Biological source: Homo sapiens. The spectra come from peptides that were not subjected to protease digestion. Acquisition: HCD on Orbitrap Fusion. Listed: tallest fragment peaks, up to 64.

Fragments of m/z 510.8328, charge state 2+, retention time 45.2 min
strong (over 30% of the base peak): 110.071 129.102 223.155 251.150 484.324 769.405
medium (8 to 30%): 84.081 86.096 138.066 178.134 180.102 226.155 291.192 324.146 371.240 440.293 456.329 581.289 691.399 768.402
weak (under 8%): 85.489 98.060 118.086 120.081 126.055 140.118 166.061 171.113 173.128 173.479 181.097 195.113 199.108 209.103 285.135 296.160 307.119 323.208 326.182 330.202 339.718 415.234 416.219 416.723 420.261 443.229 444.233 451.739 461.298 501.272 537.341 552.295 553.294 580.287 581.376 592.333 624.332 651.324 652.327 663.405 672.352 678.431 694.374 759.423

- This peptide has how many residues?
  The peptide is 9 residues long.

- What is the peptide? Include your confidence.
  RLTLPPPKV (fairly high, 90%)

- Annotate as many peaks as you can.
  84.081	imm K-NH3
86.096	imm L/I
118.086	y(1)
291.192	b(5)²⁺
323.208	int. PPK
339.718	b(6)²⁺
371.240	b(3)
420.261	int. PPPK
456.329	a(4)
484.324	b(4)
537.341	y(5)
581.376	b(5)
678.431	b(6)

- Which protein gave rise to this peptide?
  Large ribosomal subunit protein mL51 (MRPL51, Q4U2R6), residues 35 to 43.